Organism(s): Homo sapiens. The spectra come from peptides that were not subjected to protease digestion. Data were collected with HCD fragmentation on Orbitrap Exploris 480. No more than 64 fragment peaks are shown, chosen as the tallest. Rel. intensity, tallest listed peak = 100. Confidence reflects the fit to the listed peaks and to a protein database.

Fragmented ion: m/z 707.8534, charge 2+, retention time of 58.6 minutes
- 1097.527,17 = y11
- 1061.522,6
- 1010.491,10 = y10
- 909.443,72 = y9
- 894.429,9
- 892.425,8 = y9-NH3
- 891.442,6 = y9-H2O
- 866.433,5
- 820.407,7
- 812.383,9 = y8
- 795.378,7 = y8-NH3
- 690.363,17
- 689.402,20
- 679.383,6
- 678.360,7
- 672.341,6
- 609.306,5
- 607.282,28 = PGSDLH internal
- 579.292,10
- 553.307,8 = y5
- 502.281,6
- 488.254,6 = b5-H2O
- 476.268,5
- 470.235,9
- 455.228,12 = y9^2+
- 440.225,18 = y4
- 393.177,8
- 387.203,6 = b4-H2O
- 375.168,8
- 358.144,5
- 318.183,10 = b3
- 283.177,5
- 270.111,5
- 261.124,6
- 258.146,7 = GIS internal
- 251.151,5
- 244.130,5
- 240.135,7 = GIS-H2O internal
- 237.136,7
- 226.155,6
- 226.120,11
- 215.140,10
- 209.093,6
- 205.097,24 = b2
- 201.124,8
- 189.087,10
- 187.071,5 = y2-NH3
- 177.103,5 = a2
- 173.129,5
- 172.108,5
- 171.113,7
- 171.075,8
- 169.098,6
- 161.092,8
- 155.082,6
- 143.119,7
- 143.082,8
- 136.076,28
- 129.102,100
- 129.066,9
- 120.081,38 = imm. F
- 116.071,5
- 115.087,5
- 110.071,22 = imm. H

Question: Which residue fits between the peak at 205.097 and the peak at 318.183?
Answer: It works out to 113.086, which fits leucine or isoleucine (L/I) (residue mass 113.084).

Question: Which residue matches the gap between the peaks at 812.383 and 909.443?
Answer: Subtraction gives 97.060, which matches the residue mass of proline (P) (97.053).

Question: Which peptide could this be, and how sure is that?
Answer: FGISTPGSDLHVNA
ID confidence: 0.99

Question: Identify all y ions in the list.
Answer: y4, y5, y8, y9, y10 and y11.

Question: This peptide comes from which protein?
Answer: Neuroblast differentiation-associated protein AHNAK (AHNAK, Q09666), residues 5411 to 5424.

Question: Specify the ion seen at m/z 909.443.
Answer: mz=909.443; ion=y9; description=the last 9 residues (PGSDLHVNA), charge 1+

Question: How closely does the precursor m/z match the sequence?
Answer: The error is +2.4 ppm relative to the theoretical m/z of 707.8517.